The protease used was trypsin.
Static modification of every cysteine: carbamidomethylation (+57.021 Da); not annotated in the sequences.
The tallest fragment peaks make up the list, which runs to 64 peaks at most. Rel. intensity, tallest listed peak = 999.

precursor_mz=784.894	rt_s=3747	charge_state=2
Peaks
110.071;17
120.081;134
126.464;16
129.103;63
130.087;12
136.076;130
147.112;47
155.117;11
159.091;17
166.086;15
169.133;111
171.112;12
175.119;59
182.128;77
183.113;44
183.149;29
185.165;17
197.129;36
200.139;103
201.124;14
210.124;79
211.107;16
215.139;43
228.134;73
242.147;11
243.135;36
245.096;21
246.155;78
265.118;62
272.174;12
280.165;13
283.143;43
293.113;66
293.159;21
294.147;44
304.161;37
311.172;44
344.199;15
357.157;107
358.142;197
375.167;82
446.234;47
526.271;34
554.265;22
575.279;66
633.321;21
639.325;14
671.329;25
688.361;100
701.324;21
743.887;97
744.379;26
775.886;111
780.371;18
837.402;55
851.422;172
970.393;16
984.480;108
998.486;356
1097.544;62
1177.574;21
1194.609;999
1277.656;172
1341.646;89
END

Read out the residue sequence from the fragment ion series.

The uncharged mass of the precursor at m/z 784.894 (2+) is 1567.773 Da.

y ladder, starting at 19.018 for water plus a proton, read from the C-terminus:
y1 175.119: +156.101 = R
y2 246.155: +71.036 = A
y4 446.234: +200.079 = a gap that fits A + E (order open)
y5 575.279: +129.045 = E
y6 688.361: +113.082 = L/I
y7 851.422: +163.061 = Y
y8 998.486: +147.064 = F
y9 1097.544: +99.058 = V
y11 1341.646: +244.102 = a gap that fits F + P, or M(+15.99) + P (order open)
The gap from the last y ion to the whole peptide (MH+) is 227.13, which corresponds to a gap that fits A + R, or L/I + N, or Q + V (order open)

b ladder (N-terminus first), start = proton (1.007):
b2 228.134: +227.127 = a gap that fits A + R, or L/I + N, or Q + V (order open)
b3 375.167: +147.033 = M(+15.99)

b 375.167 plus y 1097.544 differs from the neutral mass plus two protons by 97.08 = P

These singly charged ions give only part of the sequence: [gap 227.127]M[Oxidation]PVFYLE[gap 200.079]AR. L = Leu or Ile.

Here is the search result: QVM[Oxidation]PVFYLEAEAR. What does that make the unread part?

Gap 227.127 -> QV (227.127)
Gap 200.079 -> AE (200.080)
Peptide mass: 1567.770 Da (calculated).

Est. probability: 99%
Annotation: 998.486 is y8, 358.142 is b3-NH3, 1277.656 is y11-CH4SO, 851.422 is y7, 120.081 is imm F, 136.076 is imm Y, 169.133 is internal-PV-CO, 775.886 is prec-H2O^2, 357.157 is b3-H2O, 200.139 is a2, 688.361 is y6, 1341.646 is y11, 375.167 is b3, 210.124 is b2-H2O, 246.155 is y2, 228.134 is b2, 575.279 is y5, 1097.544 is y9, 175.119 is y1, 446.234 is y4, 311.172 is b3-CH4SO, 215.139 is internal-LE-CO, 243.135 is internal-LE, 197.129 is internal-PV, 671.329 is y11^2, 554.265 is b5-NH3, 1177.574 is b10-NH3, 245.096 is internal-M[Oxidation]P, 701.324 is b6-NH3, 211.107 is b2-NH3, 344.199 is internal-PVF, 639.325 is y11-CH4SO^2